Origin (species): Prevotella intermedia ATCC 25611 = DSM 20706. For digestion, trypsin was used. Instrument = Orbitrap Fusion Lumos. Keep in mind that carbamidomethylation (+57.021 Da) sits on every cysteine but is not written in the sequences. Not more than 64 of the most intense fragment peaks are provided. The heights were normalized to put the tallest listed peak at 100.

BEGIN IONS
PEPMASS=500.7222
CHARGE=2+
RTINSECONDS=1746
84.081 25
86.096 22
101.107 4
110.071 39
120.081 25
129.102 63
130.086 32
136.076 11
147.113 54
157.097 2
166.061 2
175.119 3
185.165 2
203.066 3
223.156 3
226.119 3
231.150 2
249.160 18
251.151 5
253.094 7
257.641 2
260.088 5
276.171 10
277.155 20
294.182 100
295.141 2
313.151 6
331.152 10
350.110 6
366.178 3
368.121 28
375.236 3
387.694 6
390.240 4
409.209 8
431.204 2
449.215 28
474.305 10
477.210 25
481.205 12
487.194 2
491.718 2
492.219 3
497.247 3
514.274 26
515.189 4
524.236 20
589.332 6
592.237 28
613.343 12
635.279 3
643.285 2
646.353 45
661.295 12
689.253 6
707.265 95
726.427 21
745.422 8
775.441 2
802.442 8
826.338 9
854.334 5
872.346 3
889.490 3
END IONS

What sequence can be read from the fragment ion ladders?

The precursor ion at m/z 500.7222 carries charge 2+, so its neutral mass is 999.430 Da.

y series, reading in from the C-terminus, initial value water plus a proton (19.018):
y1 147.113: +128.095 = K
y2 294.182: +147.069 = F
y3 409.209: +115.027 = D
y4 524.236: +115.027 = D
y5 661.295: +137.059 = H
Final y -> MH+: 339.14 = residues not identified by this step

Take a proton (1.007) as the start and read the b series from the N-terminus:
b? 477.210: +476.203 = residues not identified by this step
b? 592.237: +115.027 = D
b? 707.265: +115.028 = D
b? 854.334: +147.069 = F
The whole peptide (MH+ - H2O) lies 128.09 above the last b ion, matching K

Partial sequence: (339.14 Da)HDDFK.

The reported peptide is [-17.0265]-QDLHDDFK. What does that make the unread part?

Gap 339.14 -> [-17.0265]-QDL (339.143)
Its calculated mass is 999.430 Da, and the precursor gives 999.430.

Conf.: confident, 99%
Ion assignments:
m/z 84.081: immonium K-NH3
m/z 86.096: immonium L/I
m/z 101.107: immonium K
m/z 110.071: immonium H
m/z 120.081: immonium F
m/z 129.102: y1-H2O
m/z 130.086: y1-NH3
m/z 147.113: y1
m/z 223.156: internal-LH-CO
m/z 251.151: internal-LH
m/z 253.094: internal-HD
m/z 276.171: y2-H2O
m/z 277.155: y2-NH3
m/z 294.182: y2
m/z 331.152: y5++
m/z 366.178: internal-DLH
m/z 368.121: internal-HDD
m/z 387.694: y6++
m/z 409.209: y3
m/z 449.215: a4
m/z 477.210: b4
m/z 481.205: internal-DLHD
m/z 491.718: precursor-H2O++
m/z 515.189: internal-HDDF
m/z 524.236: y4
m/z 592.237: b5
m/z 643.285: y5-H2O
m/z 661.295: y5
m/z 689.253: b6-H2O
m/z 707.265: b6
m/z 826.338: a7
m/z 854.334: b7